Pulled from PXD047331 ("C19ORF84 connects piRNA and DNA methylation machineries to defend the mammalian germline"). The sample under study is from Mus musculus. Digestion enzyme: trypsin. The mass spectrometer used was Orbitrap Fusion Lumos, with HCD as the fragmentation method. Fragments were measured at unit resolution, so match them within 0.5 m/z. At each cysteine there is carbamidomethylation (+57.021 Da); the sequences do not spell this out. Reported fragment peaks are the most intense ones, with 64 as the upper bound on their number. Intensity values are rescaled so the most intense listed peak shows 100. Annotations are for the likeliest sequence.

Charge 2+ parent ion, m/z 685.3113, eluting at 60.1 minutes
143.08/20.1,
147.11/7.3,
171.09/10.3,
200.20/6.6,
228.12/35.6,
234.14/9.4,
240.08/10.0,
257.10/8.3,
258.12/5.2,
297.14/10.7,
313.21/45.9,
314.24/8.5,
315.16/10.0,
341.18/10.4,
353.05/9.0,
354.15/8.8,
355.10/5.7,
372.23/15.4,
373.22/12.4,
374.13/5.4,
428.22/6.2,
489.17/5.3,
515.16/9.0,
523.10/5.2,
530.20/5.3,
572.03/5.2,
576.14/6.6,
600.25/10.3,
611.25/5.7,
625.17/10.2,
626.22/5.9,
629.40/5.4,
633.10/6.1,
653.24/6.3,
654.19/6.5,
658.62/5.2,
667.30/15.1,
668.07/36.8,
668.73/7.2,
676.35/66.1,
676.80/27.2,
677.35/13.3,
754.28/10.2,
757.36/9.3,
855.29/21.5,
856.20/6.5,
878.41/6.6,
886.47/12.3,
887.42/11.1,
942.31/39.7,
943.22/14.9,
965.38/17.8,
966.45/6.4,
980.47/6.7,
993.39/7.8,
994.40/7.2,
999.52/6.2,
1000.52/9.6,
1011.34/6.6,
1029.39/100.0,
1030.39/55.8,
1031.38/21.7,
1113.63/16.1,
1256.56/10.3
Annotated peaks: {"y1": 147.11, "y2": 234.14, "y5": 625.17, "y6": 754.28, "y7": 855.29, "y8": 942.31, "y9": 1029.39, "y11^2": 600.25, "y12": 1256.56, "b2": 171.09, "b3": 228.12, "b4": 341.18, "b5": 428.22, "y9-H2O": 1011.34, "a2": 143.08, "a3": 200.20, "a4": 313.21, "a10": 993.39, "y9^2 or b6": 515.16, "precursor-H2O^2": 676.35, "y7+i": 856.20, "y8+i": 943.22, "y9+i": 1030.39}
Sequence: LGGISSTEEM[+15.9949]DSK
How sure: very high
Mods: oxidation on M10 | Molecular formula: C54H92N14O25S | Monoisotopic mass: 1368.6079 Da | Error: +0.1 ppm | Matched intensity: 56% | Protein match: E3 ubiquitin-protein ligase BRE1B (Rnf40, Q3U319) | Protein's organism: Mus musculus | Measured neutral mass: 1368.608 Da | Order taken from the database: E9-D11